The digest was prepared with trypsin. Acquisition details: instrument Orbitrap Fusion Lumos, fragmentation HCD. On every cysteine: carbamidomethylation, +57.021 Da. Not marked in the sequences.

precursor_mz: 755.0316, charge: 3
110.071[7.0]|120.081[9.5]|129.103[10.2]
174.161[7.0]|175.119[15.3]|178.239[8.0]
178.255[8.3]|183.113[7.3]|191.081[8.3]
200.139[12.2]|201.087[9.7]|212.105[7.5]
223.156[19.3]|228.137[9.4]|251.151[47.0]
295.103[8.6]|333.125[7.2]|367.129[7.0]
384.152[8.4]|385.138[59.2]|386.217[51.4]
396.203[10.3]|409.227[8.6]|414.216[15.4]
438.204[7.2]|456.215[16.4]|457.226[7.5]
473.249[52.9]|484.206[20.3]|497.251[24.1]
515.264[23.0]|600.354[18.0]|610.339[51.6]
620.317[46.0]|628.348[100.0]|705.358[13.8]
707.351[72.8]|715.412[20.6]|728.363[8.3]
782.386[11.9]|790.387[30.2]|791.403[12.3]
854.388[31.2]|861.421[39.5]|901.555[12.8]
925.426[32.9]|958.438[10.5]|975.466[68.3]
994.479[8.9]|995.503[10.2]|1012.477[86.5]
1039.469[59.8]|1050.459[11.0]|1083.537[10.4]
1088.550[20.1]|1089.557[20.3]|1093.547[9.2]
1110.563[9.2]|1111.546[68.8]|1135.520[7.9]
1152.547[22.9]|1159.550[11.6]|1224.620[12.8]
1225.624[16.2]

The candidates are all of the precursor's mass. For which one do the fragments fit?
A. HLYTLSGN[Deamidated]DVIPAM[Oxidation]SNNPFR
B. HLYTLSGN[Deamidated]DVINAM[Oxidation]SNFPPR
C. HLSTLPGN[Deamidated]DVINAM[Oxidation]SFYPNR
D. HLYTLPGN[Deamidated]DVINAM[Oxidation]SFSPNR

HLYTLPGN[Deamidated]DVINAM[Oxidation]SFSPNR, option D. Ion types: b and y; matched: 6 for A, 6 for B, 3 for C and 17 for D.

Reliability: 0.95
Annotated peaks: imm(H) (110.07); imm(F) (120.08); y1+ (175.12); IN-CO internal (200.14); PN internal (212.11); a2+ (223.16); IN internal (228.14); b2+ (251.15); NAM[Oxidation] internal (333.13); PGN[Deamidated]D internal (385.14); y3+ (386.22); b3-H2O+ (396.20); b3+ (414.22); y4+ (473.25); PGN[Deamidated]DV internal (484.21); b4-H2O+ (497.25); b4+ (515.26); a5+ (600.35); b5-H2O+ (610.34); y5+ (620.32); b5+ (628.35); b13++ (705.36); y6+ (707.35); y7-CH4SO+ (790.39); y7+ (854.39); y8-CH4SO+ (861.42); y8+ (925.43); y9-CH4SO+ (975.47); b9+ (1012.48); y9+ (1039.47); y10-CH4SO+ (1088.55); y10-CH4SO+ iso1 (1089.56); b10+ (1111.55); y10-NH3+ (1135.52); y10+ (1152.55); b11+ (1224.62); b11+ iso1 (1225.62)